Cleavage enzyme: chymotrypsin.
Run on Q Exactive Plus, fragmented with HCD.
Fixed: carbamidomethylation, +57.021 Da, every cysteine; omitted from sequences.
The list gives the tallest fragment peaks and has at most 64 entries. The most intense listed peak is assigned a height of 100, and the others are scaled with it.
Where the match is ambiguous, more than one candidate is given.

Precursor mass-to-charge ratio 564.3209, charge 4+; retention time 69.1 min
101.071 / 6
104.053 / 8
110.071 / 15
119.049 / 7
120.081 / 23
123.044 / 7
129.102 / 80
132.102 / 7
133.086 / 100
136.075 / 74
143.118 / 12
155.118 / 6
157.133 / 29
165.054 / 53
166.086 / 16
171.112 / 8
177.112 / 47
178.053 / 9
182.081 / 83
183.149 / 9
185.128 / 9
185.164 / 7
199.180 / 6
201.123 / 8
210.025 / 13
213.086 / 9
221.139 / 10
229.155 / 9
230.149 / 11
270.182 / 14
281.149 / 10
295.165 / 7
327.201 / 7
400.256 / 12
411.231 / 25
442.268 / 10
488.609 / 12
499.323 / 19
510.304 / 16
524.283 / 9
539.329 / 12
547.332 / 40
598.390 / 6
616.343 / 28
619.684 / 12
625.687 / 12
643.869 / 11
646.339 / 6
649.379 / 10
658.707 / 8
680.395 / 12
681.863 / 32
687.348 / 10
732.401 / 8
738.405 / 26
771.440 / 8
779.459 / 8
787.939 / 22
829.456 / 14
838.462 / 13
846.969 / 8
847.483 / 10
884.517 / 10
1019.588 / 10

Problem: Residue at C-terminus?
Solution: Y = tyrosine.

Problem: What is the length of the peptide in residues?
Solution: Residue count: 20.

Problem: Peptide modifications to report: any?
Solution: No, nothing to report.

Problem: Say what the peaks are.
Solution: 101.071 [imm. Q], 104.053 [imm. M], 110.071 [imm. H], 136.075 [imm. Y], 157.133 [a2], 182.081 [y1], 185.128 [b2], 270.182 [int(AVV)], 281.149 [y2], 400.256 [int(VTKA)], 411.231 [b11+++], 442.268 [b4], 510.304 [b9++], 616.343 [b11++], 625.687 [b17+++], 658.707 [b18+++], 680.395 [y6], 681.863 [b12++], 738.405 [b13++], 779.459 [y7], 787.939 [b14++], 829.456 [b15-H2O++], 838.462 [b15++]

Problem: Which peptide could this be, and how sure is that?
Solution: AIKEAKLQHPDMLVTKAVVY
How sure: 99%

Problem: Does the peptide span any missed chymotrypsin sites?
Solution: No cut occurred after L7 and L13, so the count is 2.

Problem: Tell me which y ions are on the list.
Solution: y1, y2, y6 and y7.

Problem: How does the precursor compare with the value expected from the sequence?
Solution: m/z calculated: 564.3212. Resulting error: -0.5 ppm.

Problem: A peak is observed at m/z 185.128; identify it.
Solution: m/z 185.128 is b2: the first 2 residues (AI), charge 1+.